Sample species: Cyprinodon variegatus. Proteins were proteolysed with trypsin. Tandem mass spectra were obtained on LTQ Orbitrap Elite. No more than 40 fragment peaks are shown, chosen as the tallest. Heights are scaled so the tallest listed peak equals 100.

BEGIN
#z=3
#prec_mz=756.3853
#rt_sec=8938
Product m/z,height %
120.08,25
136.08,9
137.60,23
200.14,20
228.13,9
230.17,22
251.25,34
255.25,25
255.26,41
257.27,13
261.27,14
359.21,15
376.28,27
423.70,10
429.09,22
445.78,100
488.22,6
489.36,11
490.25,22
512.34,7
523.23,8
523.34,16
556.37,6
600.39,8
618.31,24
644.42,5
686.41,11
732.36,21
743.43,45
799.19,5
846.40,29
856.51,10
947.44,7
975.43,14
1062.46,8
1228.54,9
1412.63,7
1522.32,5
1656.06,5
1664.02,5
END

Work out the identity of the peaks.
376.28 = y1 +K[TMT6plex]; 523.34 = y2 +F; 686.41 = y3 +Y; 743.43 = y4 +G; 856.51 = y5 +L; 359.21 = b1 +[TMT6plex]-E; 490.25 = b2 +M; 618.31 = b3 +Q; 732.36 = b4 +N; 846.40 = b5 +N; 975.43 = b6 +E; 947.44 = a6; 120.08 = imm(F); 136.08 = imm(Y); 230.17 = whole tag

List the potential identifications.
1) [TMT6plex]-EMQNNESTTFLGYFK[TMT6plex] (prob. 99%)

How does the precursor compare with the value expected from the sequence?
Theory gives m/z 756.3855; the error is then -0.2 ppm.

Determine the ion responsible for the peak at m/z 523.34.
At m/z 523.34 the ion is y2, which denotes the last 2 residues (FK), charge 1+.

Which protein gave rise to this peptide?
Scinderin like b (A0A3Q2DR80), residues 92 to 106.

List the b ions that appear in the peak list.
b1, b2, b3, b4, b5 and b6.